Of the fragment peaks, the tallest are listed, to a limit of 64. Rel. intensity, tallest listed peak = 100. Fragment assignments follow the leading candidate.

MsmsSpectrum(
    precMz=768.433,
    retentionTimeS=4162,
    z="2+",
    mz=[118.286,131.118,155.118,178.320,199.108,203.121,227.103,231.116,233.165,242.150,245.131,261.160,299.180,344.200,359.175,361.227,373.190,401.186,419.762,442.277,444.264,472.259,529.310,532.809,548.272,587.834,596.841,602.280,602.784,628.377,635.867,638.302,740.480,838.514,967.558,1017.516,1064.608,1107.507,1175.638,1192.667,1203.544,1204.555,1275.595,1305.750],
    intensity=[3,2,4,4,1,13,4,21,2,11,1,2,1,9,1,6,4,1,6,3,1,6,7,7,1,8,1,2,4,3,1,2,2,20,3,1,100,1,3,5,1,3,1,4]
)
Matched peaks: 442.277 (y4); 529.310 (y5); 628.377 (y6); 838.514 (y8); 419.762 (y8^2+); 967.558 (y9); 1064.608 (y10); 532.809 (y10^2+); 1192.667 (y11); 596.841 (y11^2+); 1305.750 (y12); 231.116 (b2); 344.200 (b3); 472.259 (b4); 1175.638 (y11-NH3); 587.834 (y11-H2O^2+); 203.121 (a2); 444.264 (a4); 199.108 (int PE-CO); 227.103 (int PE); 242.150 (int LQ); 245.131 (int ML); 373.190 (int MLQ)
Interpretation: VMLQPEPLVSPGLR [confident]
Modifications: none; Chemical formula: C69H118N18O19S; Calculated monoisotopic mass: 1534.8541 Da; Share of listed intensity explained: 84%; Cleavages seen: 8 of 13; From protein: E3 ubiquitin-protein ligase listerin (FGENESH: predicted gene_7.520, A0A0K3CF04); Organism: Rhodotorula toruloides; Precursor neutral mass: 1534.851 Da; Order taken from the database: V1-M2, P7-L8, P11-R14

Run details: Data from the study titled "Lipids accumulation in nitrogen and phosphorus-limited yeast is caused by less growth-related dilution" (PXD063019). The study's record names Yarrowia lipolytica and Rhodotorula toruloides. Sample conditions: strain: IFO0880; material: cells; method: label-free data-dependent acquisition, Orbitrap Fusion Lumos. Proteolysis: trypsin. Fragmentation by HCD.